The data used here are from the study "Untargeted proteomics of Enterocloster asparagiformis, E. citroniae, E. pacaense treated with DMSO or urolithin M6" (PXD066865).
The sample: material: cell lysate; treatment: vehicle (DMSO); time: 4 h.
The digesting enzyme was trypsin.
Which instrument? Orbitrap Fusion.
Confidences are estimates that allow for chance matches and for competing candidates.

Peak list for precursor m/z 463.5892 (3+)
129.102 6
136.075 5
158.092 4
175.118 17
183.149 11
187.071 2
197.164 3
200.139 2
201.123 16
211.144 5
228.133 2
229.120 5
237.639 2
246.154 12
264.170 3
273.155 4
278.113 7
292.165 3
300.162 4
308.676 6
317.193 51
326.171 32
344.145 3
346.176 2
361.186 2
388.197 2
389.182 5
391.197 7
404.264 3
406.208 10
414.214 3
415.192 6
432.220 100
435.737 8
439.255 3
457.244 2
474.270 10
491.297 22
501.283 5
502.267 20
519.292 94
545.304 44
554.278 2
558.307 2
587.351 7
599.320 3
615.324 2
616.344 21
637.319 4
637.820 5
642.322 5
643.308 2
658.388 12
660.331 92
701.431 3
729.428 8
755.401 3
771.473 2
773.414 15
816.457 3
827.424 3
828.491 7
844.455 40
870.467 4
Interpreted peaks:
y1: 175.118
y2: 246.154
y3: 317.193
y4: 432.220
y5: 545.304
y5^2: 273.155
y6: 660.331
y7: 773.414
y8: 870.467
y8^2: 435.737
b2: 292.165
b3: 406.208
b4: 519.292
b5: 616.344
b5^2: 308.676
b6: 729.428
b7: 844.455
y1-17: 158.092
y3-17: 300.162
y4-17: 415.192
y6-18: 642.322
y6-17: 643.308
y7-18: 755.401
b3-18: 388.197
b3-17: 389.182
b4-18: 501.283
b4-17: 502.267
b5-17: 599.320
b7-17: 827.424
a2: 264.170
a4: 491.297
a6: 701.431
a7: 816.457
internal-IP-28: 183.149
internal-DA: 187.071
internal-NI-28: 200.139
internal-LD-28: 201.123
internal-IP: 211.144
internal-NI: 228.133
internal-LD: 229.120
internal-YN: 278.113
internal-PLD: 326.171
internal-DID: 344.145
internal-YNI: 391.197
internal-IPLD: 439.255
internal-PLDID: 554.278
immonium Y: 136.075
Call: KYNIPLDIDAAR
Estimated confidence: 99%
Also possible: none in contention
Monoisotopic mass: 1387.7460 Da
Precursor mass error: -0.1 ppm
Share of listed intensity explained: 91%
Bond coverage: 10 of 11
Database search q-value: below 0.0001
Neutral mass: 1387.746 Da